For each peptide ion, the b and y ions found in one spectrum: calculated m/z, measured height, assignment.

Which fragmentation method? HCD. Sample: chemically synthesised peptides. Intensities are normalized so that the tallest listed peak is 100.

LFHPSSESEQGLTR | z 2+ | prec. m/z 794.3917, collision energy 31
(175.119 2) <y1+>
(398.219 51) <b3+>
(574.331 4) <y5+>
(595.786 14) <y11++>
(664.315 26) <y12++>
(737.850 1) <y13++>
(790.405 4) <y7+>
(919.448 2) <y8+>
(1006.480 4) <y9+>
(1093.512 12) <y10+>
(1190.565 100) <y11+>
(1327.624 3) <y12+>

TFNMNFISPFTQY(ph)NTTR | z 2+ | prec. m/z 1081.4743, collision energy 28
(175.119 1) <y1+>
(249.123 7) <b2+>
(276.167 1) <y2+>
(363.166 23) <b3+>
(377.214 2) <y3+>
(491.257 5) <y4+>
(494.207 4) <b4+>
(604.261 1) <y9++>
(608.250 7) <b5+>
(647.777 1) <y10++>
(734.287 7) <y5+>
(755.318 19) <b6+>
(862.345 5) <y6+>
(868.402 5) <b7+>
(955.434 2) <b8+>
(963.393 13) <y7+>
(1110.462 12) <y8+>
(1207.514 86) <y9+>
(1294.546 100) <y10+>
(1407.630 32) <y11+>
(1554.699 13) <y12+>
(1668.742 7) <y13+>
(1799.782 1) <y14+>

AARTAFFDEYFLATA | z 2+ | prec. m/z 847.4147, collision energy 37
(191.103 38) <y2+>
(262.140 4) <y3+>
(299.183 5) <b3+>
(383.206 3) <b7++>
(400.230 2) <b4+>
(440.719 11) <b8++>
(471.267 5) <b5+>
(505.241 10) <b9++>
(586.772 2) <b10++>
(618.336 16) <b6+>
(765.404 13) <b7+>
(880.431 68) <b8+>
(1009.474 100) <b9+>
(1172.537 69) <b10+>
(1319.605 35) <b11+>
(1432.690 6) <b12+>
(1503.727 2) <b13+>

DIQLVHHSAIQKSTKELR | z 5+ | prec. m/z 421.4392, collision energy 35
(175.119 59) <y1+>
(229.118 24) <b2+>
(273.174 12) <y4++>
(288.203 100) <y2+>
(323.698 12) <y5++>
(357.177 6) <b3+>
(367.214 35) <y6++>
(368.224 6) <y9+++>
(417.246 53) <y3+>
(431.261 24) <y7++>
(466.600 35) <y12+++>
(495.291 18) <y8++>
(512.286 41) <y13+++>
(545.341 24) <y4+>
(551.833 18) <y9++>
(587.351 12) <y10++>
(630.867 29) <y11++>
(646.388 29) <y5+>
(699.397 29) <y12++>
(733.420 47) <y6+>
(861.515 18) <y7+>

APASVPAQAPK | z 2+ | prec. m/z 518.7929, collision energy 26
(147.113 14) <y1+>
(169.097 21) <b2+>
(240.134 16) <b3+>
(244.166 7) <y2+>
(315.203 2) <y3+>
(327.166 7) <b4+>
(355.713 2) <y7++>
(426.235 24) <b5+>
(483.274 72) <y10++>
(514.298 4) <y5+>
(611.351 100) <y6+>
(710.420 11) <y7+>
(797.452 20) <y8+>
(868.489 33) <y9+>

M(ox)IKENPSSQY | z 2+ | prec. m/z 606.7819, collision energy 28
(182.081 77) <y1+>
(261.127 15) <b2+>
(310.140 8) <y2+>
(389.222 8) <b3+>
(408.700 12) <b7++>
(484.204 4) <y4+>
(516.245 100) <b9++>
(581.257 31) <y5+>
(632.307 27) <b5+>
(729.360 8) <b6+>
(816.392 15) <b7+>
(903.424 23) <b8+>
(952.437 42) <y8+>
(1031.483 27) <b9+>

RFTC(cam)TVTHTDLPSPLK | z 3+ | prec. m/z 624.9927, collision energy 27
(147.113 86) <y1+>
(357.250 43) <y3+>
(433.713 14) <b7++>
(502.243 43) <b8++>
(504.280 43) <y9++>
(541.334 29) <y5+>
(552.766 29) <b9++>
(554.803 14) <y10++>
(604.338 14) <y11++>
(610.280 71) <b10++>
(654.419 29) <y6+>
(666.303 14) <b5+>
(666.822 100) <b11++>
(758.864 71) <b13++>
(765.371 29) <b6+>
(769.445 29) <y7+>
(863.933 43) <b15++>
(866.419 43) <b7+>
(870.493 57) <y8+>
(1007.552 29) <y9+>
(1108.600 14) <y10+>

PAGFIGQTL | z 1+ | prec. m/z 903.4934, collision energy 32
(132.102 2) <y1+>
(169.097 11) <b2+>
(226.119 32) <b3+>
(233.150 4) <y2+>
(373.187 100) <b4+>
(418.230 3) <y4+>
(486.271 33) <b5+>
(531.314 4) <y5+>
(543.293 10) <b6+>
(671.351 14) <b7+>
(678.382 1) <y6+>
(735.404 1) <y7+>
(772.399 6) <b8+>

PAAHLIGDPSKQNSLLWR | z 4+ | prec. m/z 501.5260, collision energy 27
(169.097 2) <b2+>
(175.119 5) <y1+>
(189.100 3) <b4++>
(240.134 2) <b3+>
(245.642 17) <b5++>
(302.184 18) <b6++>
(330.695 3) <b7++>
(361.198 11) <y2+>
(377.193 32) <b4+>
(388.208 40) <b8++>
(405.888 3) <b12+++>
(410.231 9) <y10+++>
(472.913 5) <b14+++>
(474.282 25) <y3+>
(480.251 3) <b10++>
(490.277 46) <b5+>
(505.276 3) <y13+++>
(522.801 6) <y8++>
(544.298 3) <b11++>
(566.317 5) <y9++>
(587.366 9) <y4+>
(588.657 3) <y15+++>
(603.361 3) <b6+>
(608.328 3) <b12++>
(612.336 5) <y16+++>
(614.844 100) <y10++>
(636.015 14) <y17+++>
(660.383 2) <b7+>
(665.349 3) <b13++>
(672.357 8) <y11++>
(674.398 8) <y5+>
(700.868 88) <y12++>
(708.865 6) <b14++>
(757.410 23) <y13++>
(765.407 2) <b15++>
(775.410 8) <b8+>
(788.441 11) <y6+>
(813.952 3) <y14++>
(916.500 9) <y7+>
(959.495 2) <b10+>

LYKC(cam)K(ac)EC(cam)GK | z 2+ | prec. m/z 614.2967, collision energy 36
(147.113 9) <y1+>
(204.134 16) <y2+>
(277.155 6) <b2+>
(364.165 40) <y3+>
(412.175 3) <y6++>
(476.223 60) <y7++>
(493.208 21) <y4+>
(557.755 34) <y8++>
(565.280 6) <b4+>
(663.313 32) <y5+>
(823.344 100) <y6+>
(864.428 2) <b6+>
(951.439 64) <y7+>
(1114.502 11) <y8+>

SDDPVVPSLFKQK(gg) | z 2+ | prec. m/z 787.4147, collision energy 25
(261.156 2) <y1+>
(318.093 2) <b3+>
(389.214 1) <y2+>
(415.146 6) <b4+>
(514.214 22) <b5+>
(517.309 3) <y3+>
(530.811 1) <y8++>
(613.283 39) <b6+>
(628.872 12) <y10++>
(664.378 4) <y4+>
(686.385 2) <y11++>
(777.462 1) <y5+>
(864.494 2) <y6+>
(961.547 100) <y7+>
(1060.615 10) <y8+>
(1159.683 1) <y9+>
(1256.736 2) <y10+>
(1313.674 1) <b12+>

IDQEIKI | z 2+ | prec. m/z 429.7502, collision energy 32
(132.102 32) <y1+>
(229.118 37) <b2+>
(260.197 92) <y2+>
(357.177 18) <b3+>
(373.281 39) <y3+>
(486.219 39) <b4+>
(502.324 9) <y4+>
(630.382 31) <y5+>
(727.398 17) <b6+>
(745.409 100) <y6+>

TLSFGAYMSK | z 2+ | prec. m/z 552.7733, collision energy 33
(147.113 7) <y1+>
(215.139 36) <b2+>
(234.145 16) <y2+>
(302.171 6) <b3+>
(365.185 19) <y3+>
(528.249 16) <y4+>
(599.286 7) <y5+>
(656.307 37) <y6+>
(803.376 22) <y7+>
(890.408 100) <y8+>
(1003.492 2) <y9+>